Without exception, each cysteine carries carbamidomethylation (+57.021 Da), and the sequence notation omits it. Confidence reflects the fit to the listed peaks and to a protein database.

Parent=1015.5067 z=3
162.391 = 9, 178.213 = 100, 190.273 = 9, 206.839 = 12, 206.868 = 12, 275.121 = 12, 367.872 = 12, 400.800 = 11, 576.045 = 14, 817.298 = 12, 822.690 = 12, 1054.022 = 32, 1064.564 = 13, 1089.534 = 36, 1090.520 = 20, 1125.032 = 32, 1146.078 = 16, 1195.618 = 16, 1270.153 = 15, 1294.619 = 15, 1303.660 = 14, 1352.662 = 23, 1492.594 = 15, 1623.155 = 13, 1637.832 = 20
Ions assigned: y12 1637.832 | y17^2+ 1054.022 | y18^2+ 1089.534 | y19^2+ 1146.078 | y20^2+ 1195.618
Best hit: FMQTFVLAPEGSVANK[GG]FYVHNDIFR
ID confidence: 60%

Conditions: Derived from Homo sapiens. Sample conditions: strain: HEK293T; material: cells; genotype: mysterin RZ finger mutant (H4509A) overexpression; extract: K-ε-GG ubiquitin remnant peptide enrichment. Digested with trypsin. Instrument and fragmentation method: Orbitrap Fusion Lumos, HCD.